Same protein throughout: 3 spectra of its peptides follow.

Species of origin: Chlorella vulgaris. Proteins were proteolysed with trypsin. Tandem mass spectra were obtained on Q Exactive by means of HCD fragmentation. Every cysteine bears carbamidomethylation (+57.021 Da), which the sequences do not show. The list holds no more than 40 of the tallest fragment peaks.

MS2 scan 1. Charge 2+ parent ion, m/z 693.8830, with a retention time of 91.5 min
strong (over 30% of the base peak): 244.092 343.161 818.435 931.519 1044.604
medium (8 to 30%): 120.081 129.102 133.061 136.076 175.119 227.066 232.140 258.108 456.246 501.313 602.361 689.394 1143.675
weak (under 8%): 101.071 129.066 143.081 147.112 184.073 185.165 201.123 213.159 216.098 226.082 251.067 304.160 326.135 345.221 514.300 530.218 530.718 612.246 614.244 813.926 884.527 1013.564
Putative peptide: DQVLLESTGVIGR (0.99)
Fragment ions:
101.071 → Imm-Q
175.119 → y1
185.165 → int VL-CO
213.159 → int VL
216.098 → a2
226.082 → b2-H2O
227.066 → b2-NH3
232.140 → y2
244.092 → b2
326.135 → b3-NH3
343.161 → b3
345.221 → y3
456.246 → b4
501.313 → y5
602.361 → y6
689.394 → y7
818.435 → y8
931.519 → y9
1044.604 → y10
1143.675 → y11

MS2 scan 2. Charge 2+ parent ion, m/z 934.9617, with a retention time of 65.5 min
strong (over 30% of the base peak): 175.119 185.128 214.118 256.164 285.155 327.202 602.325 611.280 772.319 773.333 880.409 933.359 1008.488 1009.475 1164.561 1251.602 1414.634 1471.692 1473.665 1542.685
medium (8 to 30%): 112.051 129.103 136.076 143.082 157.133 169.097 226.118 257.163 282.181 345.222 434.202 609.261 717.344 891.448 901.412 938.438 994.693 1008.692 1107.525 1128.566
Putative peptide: IAAAAGYSGVQYDQEAVR (0.99)
Fragment ions:
136.076 → Imm-Y
143.082 → int AA
157.133 → a2
175.119 → y1
185.128 → b2
214.118 → int AAA
256.164 → b3
257.163 → y2-NH3
285.155 → int GVQ
327.202 → b4
345.222 → y3
602.325 → y5
717.344 → y6
880.409 → y7
1008.488 → y8
1107.525 → y9
1164.561 → y10
1251.602 → y11
1414.634 → y12
1471.692 → y13

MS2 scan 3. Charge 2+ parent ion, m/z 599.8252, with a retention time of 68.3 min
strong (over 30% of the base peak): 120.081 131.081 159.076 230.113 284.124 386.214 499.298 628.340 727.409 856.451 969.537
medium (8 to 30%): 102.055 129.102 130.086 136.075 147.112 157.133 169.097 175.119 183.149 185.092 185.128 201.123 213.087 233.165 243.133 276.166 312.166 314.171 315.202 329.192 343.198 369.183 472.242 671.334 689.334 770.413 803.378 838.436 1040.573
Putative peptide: SAALEVELGPGR (0.99)
Fragment ions:
102.055 → Imm-E
131.081 → a2
157.133 → int AL-CO
159.076 → b2
175.119 → y1
185.128 → int AL
230.113 → b3
243.133 → int LE
312.166 → y3-NH3
314.171 → int ALE
315.202 → a4
329.192 → y3
343.198 → b4
386.214 → y4
472.242 → b5
499.298 → y5
628.340 → y6
727.409 → y7
838.436 → y8-H2O
856.451 → y8
969.537 → y9
1040.573 → y10

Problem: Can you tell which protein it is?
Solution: Arginine biosynthesis bifunctional protein ArgJ, chloroplastic (D9Q98_001810, A0A9D4Z0M1).

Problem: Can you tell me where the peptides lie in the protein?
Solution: DQVLLESTGVIGR (195-207), SAALEVELGPGR (248-259), IAAAAGYSGVQYDQEAVR (412-429).

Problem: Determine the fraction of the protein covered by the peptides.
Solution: Out of 498 residues, 43; that is 9%.